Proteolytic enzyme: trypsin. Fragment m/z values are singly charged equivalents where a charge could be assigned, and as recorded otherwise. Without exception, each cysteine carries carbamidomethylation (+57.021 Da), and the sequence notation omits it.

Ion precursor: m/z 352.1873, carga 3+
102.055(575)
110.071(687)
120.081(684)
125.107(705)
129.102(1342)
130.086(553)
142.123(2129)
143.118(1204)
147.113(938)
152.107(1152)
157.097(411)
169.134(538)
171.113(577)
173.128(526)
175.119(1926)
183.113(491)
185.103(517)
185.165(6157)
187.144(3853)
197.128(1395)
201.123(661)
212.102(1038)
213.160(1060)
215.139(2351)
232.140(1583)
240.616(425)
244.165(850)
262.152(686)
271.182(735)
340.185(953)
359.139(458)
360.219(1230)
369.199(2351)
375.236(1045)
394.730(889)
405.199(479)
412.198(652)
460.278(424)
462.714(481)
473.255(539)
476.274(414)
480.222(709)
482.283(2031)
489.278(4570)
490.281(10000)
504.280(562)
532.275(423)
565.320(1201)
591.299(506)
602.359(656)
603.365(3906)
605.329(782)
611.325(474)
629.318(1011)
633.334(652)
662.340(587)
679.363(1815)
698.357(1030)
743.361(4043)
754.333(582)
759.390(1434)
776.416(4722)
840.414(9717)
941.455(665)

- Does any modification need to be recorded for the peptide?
  Yes. Reportable: oxidation on M5.

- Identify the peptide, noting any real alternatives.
  LTPNM(+15.99)LHGR (prob. 99%)

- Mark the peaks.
    110.071 imm H
  175.119 y1
  185.103 y3²⁺
  187.144 a2
  197.128 b2-H2O
  215.139 b2
  232.140 y2
  359.139 internal PNM(+15.99)
  369.199 y3
  412.198 y7-NH3²⁺
  482.283 y4
  565.320 y5-CH4SO
  629.318 y5
  679.363 y6-CH4SO
  743.361 y6
  776.416 y7-CH4SO
  840.414 y7
  941.455 y8